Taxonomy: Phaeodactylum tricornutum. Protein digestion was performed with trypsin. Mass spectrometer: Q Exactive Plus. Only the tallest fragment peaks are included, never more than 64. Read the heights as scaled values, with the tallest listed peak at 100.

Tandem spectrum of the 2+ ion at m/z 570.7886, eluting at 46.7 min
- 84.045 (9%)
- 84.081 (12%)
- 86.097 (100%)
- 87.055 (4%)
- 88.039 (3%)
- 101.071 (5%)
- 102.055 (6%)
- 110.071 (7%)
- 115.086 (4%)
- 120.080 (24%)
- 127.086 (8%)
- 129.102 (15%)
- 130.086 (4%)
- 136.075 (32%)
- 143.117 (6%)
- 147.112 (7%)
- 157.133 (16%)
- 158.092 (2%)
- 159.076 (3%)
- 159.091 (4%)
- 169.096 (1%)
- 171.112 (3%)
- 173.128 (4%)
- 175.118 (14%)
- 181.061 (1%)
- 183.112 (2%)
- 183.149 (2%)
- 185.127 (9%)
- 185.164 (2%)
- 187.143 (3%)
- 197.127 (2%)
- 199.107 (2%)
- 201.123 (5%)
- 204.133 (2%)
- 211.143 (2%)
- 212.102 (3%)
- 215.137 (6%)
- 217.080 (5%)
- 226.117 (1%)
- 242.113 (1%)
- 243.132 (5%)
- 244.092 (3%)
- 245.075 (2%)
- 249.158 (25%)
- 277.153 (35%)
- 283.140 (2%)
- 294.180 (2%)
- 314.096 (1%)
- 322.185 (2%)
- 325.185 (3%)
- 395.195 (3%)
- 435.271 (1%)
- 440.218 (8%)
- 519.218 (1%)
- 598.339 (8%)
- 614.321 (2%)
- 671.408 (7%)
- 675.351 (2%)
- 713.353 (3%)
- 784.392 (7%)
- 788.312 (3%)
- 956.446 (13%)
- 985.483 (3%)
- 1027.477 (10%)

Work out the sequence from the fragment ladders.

A precursor at m/z 570.7886 with charge 2+ means a neutral mass of 1139.563 Da.

y series (read from the C-terminus; start 19.018, water plus a proton):
y1 175.118: +156.100 = R
y2 322.185: +147.067 = F
y3 435.271: +113.086 = L/I
y4 598.339: +163.068 = Y
y5 713.353: +115.014 = D
y6 784.392: +71.039 = A
y8 956.446: +172.054 = tentatively D + G, order unknown
y9 1027.477: +71.031 = A
Whole peptide (MH+) minus the last y ion: 113.09 = L/I

These singly charged ions give only part of the sequence: LA[gap 172.054]ADYLFR. Each L may be isoleucine.

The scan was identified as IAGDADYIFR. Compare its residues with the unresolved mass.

- GD: calculated 172.048, observed 172.054
Calculated mass 1139.561 Da; observed 1139.563 Da.

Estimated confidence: near certain
Peaks accounted for: y1 = 175.118, y2 = 322.185, y3 = 435.271, y4 = 598.339, y5 = 713.353, y6 = 784.392, y8 = 956.446, y9 = 1027.477, b2 = 185.127, y1-17 = 158.092, a2 = 157.133, int AGD = 244.092, int YI-28 = 249.158, int YI = 277.153, Imm-L/I = 86.097, Imm-D = 88.039, Imm-F = 120.080, Imm-Y = 136.075